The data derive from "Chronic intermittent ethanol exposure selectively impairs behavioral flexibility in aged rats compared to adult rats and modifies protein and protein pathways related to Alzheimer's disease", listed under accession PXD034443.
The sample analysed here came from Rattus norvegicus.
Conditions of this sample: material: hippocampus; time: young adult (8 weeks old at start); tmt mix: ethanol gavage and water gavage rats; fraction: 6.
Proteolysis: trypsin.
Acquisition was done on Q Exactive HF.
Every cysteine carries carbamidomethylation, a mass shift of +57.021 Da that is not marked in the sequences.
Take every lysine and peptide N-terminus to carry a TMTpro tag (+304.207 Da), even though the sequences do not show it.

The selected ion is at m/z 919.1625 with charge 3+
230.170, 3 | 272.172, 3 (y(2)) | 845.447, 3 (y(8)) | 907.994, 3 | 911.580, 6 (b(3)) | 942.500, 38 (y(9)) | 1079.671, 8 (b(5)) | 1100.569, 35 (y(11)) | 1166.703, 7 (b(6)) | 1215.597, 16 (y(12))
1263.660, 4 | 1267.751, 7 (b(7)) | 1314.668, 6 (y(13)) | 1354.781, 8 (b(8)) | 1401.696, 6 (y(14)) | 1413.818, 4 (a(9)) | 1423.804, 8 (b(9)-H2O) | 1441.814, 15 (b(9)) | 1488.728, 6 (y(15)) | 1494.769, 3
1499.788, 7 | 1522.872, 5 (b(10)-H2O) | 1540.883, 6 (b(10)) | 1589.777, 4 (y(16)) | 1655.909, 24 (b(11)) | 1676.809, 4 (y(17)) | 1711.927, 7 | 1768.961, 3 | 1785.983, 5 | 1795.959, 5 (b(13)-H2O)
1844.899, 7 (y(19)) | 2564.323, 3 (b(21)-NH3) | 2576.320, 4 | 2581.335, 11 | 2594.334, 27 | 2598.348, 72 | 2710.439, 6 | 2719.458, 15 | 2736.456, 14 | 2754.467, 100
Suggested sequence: SKSPASTSSVN[+0.9840]GTPGSQLSTPR, 0.99
Modifications: deamidation on N11; Share of listed intensity explained: 45%; Bond coverage: 11 of 21; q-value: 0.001; Source protein: Serine/threonine-protein kinase DCLK1 (Dclk1, A0A8I5ZWQ8); Position in protein: 305-326; Precursor neutral mass: 2754.466 Da; Residues whose order the peaks leave open: S1-S3, P4-A5, G12-T13, G15-T20, P21-R22